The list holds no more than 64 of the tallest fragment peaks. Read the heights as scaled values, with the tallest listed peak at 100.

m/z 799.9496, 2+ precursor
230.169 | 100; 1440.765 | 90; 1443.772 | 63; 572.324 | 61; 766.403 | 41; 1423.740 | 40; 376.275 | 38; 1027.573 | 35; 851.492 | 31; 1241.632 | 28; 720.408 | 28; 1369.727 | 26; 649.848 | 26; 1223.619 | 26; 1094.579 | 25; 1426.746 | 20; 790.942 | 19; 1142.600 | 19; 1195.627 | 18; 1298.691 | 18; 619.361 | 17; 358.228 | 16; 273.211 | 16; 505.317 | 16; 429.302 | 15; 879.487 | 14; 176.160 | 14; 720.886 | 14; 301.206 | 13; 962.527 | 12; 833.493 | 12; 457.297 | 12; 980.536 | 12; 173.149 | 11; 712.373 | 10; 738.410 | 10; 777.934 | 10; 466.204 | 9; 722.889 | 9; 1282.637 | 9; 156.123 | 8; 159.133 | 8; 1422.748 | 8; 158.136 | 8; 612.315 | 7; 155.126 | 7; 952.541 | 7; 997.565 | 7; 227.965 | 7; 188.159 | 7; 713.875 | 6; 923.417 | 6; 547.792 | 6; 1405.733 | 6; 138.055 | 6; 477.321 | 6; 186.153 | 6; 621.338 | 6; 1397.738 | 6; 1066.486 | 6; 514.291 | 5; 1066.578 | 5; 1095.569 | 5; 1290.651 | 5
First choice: [TMT6plex]-AGVDH[Carbamidomethyl]ITNEK[TMT6plex]
Estimated confidence: 0.90
Chemical formula: C63[13C]8H117N17[15N]2O22; Calculated monoisotopic mass: 1597.8830 Da; Error: +1.1 ppm; Precursor neutral mass: 1597.885 Da; Order not fixed by the main ion series: none
Interpreted peaks: 230.169: intact tag, 273.211: a1, 301.206: b1, 358.228: b2, 376.275: y1, 429.302: a3, 457.297: b3, 466.204: internal-GVDH[Carbamidomethyl], 505.317: y2, 514.291: y6^2, 547.792: b8^2, 572.324: b4, 612.315: b9^2, 619.361: y3, 621.338: y8^2, 649.848: y9^2, 720.408: y4, 738.410: a5, 766.403: b5, 790.942: p-18^2, 833.493: y5, 851.492: a6, 879.487: b6, 952.541: a7, 962.527: b7-18, 980.536: b7, 1027.573: y6, 1066.578: a8, 1094.579: b8, 1142.600: y7, 1195.627: a9, 1223.619: b9, 1298.691: y9

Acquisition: Organism(s): Drosophila melanogaster. Sample conditions: material: embryos; time: 18-24 h after egg laying; extract: anti-HA immunoprecipitation; mixed conditions: BRWD3-HA IP and Oregon-R control IP, 3 replicates each. The enzyme used for digestion was trypsin. Fragmentation by HCD; spectra measured on Orbitrap Fusion.